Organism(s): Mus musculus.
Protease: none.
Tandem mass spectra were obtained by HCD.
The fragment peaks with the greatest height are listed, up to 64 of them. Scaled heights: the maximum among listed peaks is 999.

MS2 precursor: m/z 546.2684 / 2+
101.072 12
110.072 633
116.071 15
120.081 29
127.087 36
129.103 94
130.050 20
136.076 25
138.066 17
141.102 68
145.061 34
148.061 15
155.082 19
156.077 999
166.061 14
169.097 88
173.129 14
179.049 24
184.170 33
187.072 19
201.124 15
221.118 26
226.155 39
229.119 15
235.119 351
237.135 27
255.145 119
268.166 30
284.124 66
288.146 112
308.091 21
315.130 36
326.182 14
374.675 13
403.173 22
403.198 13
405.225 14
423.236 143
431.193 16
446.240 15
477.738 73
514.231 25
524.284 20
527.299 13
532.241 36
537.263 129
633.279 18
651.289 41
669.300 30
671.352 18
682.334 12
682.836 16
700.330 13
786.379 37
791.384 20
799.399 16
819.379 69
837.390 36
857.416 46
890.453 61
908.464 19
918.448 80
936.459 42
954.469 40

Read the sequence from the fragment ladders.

Charge 2+ and m/z 546.2684 put the neutral mass of the precursor at 1090.522 Da.

y series | from C-terminus | start H2O + H+ (19.018):
y1 156.077: +137.059 = H
y2 255.145: +99.068 = V
y3 326.182: +71.037 = A
y4 423.236: +97.054 = P
y5 524.284: +101.048 = T
y6 671.352: +147.068 = F
y7 786.379: +115.027 = D
y8 857.416: +71.037 = A
y9 954.469: +97.053 = P
The gap from the last y ion to the whole peptide (MH+) is 137.06, which corresponds to H

b fragments, read from the N-terminus, starting with one proton (1.007):
b2 235.119: +234.112 = perhaps A + Y, or F + S, or H + P (order unknown)
b(n) 669.300: +434.181 = a gap, not read here
b(n) 837.390: +168.090 = perhaps A + P (order unknown)
b(n) 936.459: +99.069 = V
Step from the final b ion to the whole peptide (MH+ - H2O): 137.06 = H

The peptide that matches is HPADFTPAVH, with a calculated mass of 1090.520 Da.

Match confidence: 99%
Annotation: 156.077 is y(1), 110.072 is imm(H), 235.119 is b(2), 423.236 is y(4), 537.263 is precursor-H2O 2+, 255.145 is y(2), 288.146 is b(3)-H2O, 169.097 is PA internal, 918.448 is b(9)-H2O, 477.738 is y(9) 2+, 819.379 is b(8)-H2O, 141.102 is PA-CO internal, 284.124 is PAD internal, 857.416 is y(8), 936.459 is b(9), 651.289 is b(6)-H2O, 954.469 is y(9), 786.379 is y(7), 837.390 is b(8), 532.241 is PADFT internal, 268.166 is PAV internal, 669.300 is b(6), 120.081 is imm(F), 237.135 is y(2)-H2O, 403.173 is b(4)-H2O, 524.284 is y(5), 908.464 is a(9), 187.072 is AD internal, 671.352 is y(6), 138.066 is y(1)-H2O, 431.193 is PADF internal, 405.225 is y(4)-H2O, 326.182 is y(3), 374.675 is b(7)-H2O 2+